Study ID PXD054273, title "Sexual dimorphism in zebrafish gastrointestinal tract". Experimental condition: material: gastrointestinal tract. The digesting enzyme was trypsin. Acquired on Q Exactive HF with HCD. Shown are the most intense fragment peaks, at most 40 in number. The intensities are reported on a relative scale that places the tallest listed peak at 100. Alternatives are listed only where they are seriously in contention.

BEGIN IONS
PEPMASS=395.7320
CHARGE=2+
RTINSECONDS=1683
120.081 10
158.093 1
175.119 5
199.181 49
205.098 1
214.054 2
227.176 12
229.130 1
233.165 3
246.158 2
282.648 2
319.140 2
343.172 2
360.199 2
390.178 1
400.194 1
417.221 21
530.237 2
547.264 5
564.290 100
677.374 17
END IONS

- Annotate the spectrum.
  175.12 is y1+, 246.16 is y2+, 360.20 is y3+, 417.22 is y4+, 564.29 is y5+, 282.65 is y5++, 677.37 is y6+, 227.18 is b2+, 158.09 is y1-NH3+, 229.13 is y2-NH3+, 343.17 is y3-NH3+, 400.19 is y4-NH3+, 547.26 is y5-NH3+, 199.18 is a2+, 205.10 is internal FG, 319.14 is internal FGN, 390.18 is internal FGNA, 120.08 is imm(F)

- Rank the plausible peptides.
  LLFGNAR [99%]

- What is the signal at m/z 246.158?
  The peak at m/z 246.158 is the ion y2+, which here means the last 2 residues (AR), charge 1+.

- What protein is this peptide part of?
  MAM and LDL-receptor class A domain-containing protein 1 isoform X1 (wu:fb63a08, A0AC58HW96), residues 701 to 707.

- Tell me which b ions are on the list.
  b2.